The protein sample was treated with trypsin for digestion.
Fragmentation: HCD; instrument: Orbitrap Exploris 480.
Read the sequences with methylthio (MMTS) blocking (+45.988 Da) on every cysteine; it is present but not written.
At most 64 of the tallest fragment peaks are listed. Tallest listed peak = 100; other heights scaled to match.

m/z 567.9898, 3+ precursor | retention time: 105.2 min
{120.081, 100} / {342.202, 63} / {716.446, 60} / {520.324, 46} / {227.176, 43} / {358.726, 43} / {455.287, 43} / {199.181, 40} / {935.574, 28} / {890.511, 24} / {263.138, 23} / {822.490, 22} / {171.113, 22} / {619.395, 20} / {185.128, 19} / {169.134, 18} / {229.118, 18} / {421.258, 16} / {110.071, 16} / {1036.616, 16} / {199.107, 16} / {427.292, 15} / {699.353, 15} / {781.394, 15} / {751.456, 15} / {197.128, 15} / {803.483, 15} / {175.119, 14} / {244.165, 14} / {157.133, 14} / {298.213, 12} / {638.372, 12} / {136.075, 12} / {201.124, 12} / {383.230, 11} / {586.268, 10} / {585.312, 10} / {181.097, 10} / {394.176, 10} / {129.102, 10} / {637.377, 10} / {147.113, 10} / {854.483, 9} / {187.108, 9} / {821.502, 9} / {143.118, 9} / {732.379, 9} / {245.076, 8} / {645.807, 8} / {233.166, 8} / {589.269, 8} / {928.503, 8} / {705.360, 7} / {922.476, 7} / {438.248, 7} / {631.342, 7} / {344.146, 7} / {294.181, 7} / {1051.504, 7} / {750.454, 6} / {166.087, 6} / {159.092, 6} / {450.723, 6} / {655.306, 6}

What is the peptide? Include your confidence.
ILVEDELSSPVVVFR
Conf.: 99%

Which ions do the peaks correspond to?
120.08 -> immonium F | 342.20 -> internal LVE | 716.45 -> y6 | 520.32 -> y4 | 227.18 -> b2 | 358.73 -> y6^2 | 455.29 -> b4 | 199.18 -> a2 | 890.51 -> y8 | 619.40 -> y5 | 169.13 -> internal PV-CO | 229.12 -> internal VE | 421.26 -> y3 | 427.29 -> a4 | 699.35 -> b6 | 197.13 -> internal PV | 803.48 -> y7 | 175.12 -> y1 | 298.21 -> internal VVV | 201.12 -> internal LS | 383.23 -> internal SPVV | 245.08 -> internal ED | 344.15 -> internal VED

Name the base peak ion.
That peak, m/z 120.081, is immonium F: the immonium ion of phenylalanine.

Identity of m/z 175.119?
Ion: y1. m/z: 175.119. Corresponds to the last residue (R), charge 1+.

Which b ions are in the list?
b2, b4 and b6.